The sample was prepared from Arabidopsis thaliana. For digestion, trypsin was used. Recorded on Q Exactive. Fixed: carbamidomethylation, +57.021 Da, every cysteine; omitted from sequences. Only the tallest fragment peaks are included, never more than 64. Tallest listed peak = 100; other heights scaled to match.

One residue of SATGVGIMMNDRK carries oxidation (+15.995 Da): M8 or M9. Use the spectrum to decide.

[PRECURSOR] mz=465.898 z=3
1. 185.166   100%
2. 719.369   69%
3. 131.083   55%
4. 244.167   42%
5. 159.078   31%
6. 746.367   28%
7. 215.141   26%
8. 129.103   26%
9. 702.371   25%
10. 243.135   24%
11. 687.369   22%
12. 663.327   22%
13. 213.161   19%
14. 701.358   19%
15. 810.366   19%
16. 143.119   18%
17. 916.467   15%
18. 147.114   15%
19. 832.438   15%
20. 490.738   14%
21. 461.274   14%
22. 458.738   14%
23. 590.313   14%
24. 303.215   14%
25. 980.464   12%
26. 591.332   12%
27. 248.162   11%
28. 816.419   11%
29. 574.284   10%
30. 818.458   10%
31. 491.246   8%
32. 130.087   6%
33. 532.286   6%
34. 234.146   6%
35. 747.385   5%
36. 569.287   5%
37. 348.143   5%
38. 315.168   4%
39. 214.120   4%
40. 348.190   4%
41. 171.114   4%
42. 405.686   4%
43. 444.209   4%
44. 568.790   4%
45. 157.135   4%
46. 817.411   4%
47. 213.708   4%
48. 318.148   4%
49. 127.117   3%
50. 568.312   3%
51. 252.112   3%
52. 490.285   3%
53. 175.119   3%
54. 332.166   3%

The location is M8: SATGVGIM(ox)MNDRK. The modification must be on M8, not on M9, to fit y5(2+) at 332.166 and y5 at 663.327.

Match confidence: very high, 98%
Ions assigned: 129.103 = y1-H2O | 130.087 = y1-NH3 | 131.083 = a2 | 147.114 = y1 | 159.078 = b2 | 214.120 = int GVG | 303.215 = y2 | 315.168 = int TGVG | 318.148 = int GIM(ox) | 332.166 = y5(2+) | 405.686 = y6(2+) | 458.738 = y8-CH4SO(2+) | 490.738 = y8(2+) | 532.286 = y4 | 568.312 = b7-H2O | 568.790 = y10(2+) | 569.287 = y10(2+) M+1 | 663.327 = y5 | 746.367 = y6-CH4SO | 810.366 = y6 | 916.467 = y8-CH4SO | 980.464 = y8